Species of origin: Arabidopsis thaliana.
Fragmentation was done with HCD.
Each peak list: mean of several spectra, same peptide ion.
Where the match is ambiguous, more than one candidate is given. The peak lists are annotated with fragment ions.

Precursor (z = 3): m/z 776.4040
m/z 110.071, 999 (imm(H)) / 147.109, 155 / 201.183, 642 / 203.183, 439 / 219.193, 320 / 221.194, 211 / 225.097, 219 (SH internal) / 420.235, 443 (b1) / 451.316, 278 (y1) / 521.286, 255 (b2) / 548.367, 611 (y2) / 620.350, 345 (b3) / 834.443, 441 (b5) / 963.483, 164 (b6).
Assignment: (itraq8)-DTVVDEAGETSHSFPK(itraq8) (prob. 0.90)
PTMs: an iTRAQ 8-plex tag on the N-terminus and an iTRAQ 8-plex tag on K16
Formula: C87[13C]14H159N25[15N]2O35
Calculated monoisotopic mass: 2326.1902 Da
Intensity explained: 68%
Bonds covered: 7 of 15
Taxon: Arabidopsis thaliana